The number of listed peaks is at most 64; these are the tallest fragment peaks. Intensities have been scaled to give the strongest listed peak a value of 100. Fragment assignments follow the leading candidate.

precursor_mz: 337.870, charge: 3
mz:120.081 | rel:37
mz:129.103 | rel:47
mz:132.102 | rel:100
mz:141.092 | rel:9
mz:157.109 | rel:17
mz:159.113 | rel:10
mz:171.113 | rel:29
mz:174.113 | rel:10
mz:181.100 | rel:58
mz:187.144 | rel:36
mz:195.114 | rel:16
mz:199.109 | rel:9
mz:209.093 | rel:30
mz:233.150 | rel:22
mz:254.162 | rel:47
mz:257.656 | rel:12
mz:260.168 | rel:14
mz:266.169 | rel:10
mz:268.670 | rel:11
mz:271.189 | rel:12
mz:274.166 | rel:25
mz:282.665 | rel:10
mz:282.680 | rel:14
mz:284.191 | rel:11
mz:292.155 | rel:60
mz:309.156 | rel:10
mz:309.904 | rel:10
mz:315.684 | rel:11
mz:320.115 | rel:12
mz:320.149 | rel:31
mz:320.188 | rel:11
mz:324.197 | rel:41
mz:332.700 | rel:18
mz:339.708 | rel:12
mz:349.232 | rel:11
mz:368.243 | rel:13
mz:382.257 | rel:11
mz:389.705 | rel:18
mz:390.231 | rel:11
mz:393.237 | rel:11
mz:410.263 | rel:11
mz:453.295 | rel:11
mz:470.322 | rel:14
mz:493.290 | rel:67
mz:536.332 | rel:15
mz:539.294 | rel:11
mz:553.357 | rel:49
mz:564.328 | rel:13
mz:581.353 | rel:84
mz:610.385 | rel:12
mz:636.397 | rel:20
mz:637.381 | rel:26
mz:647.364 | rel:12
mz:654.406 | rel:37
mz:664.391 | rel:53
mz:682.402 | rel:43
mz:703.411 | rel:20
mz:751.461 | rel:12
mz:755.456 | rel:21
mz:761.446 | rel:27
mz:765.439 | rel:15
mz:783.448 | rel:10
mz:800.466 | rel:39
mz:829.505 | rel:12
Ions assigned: 132.102 (y1+ +L), 233.150 (y2+ +T), 254.162 (b2+ +RP), 382.257 (b3+ +K), 453.295 (b4+ +A), 581.353 (b5+ +Q), 339.708 (b6++ +P), 390.231 (b7++ +T), 564.328 (b5-NH3+), 282.665 (b5-NH3++), 761.446 (b7-H2O+), 553.357 (a5+)
Proposed peptide: RPKAQPTTL (prob. 99%)
Modified residues: none
Chemical formula: C44H78N14O13
Theoretical neutral mass: 1010.5873 Da
Intensity explained: 26%
From protein: Mediator of RNA polymerase II transcription subunit 27 (MED27, Q6P2C8)
Measured neutral mass: 1010.588 Da
Order not fixed by the main ion series: R1-P2

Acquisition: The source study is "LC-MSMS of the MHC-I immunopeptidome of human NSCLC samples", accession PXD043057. Organism(s): Homo sapiens. Conditions of this sample: material: lung tumor tissue; clinical group: non-small cell lung carcinoma; extract: MHC class I immunoprecipitation (W6/32), eluted peptides. Enzyme field: none; sample not digested. The experiment used orbitrap as its mass spectrometer.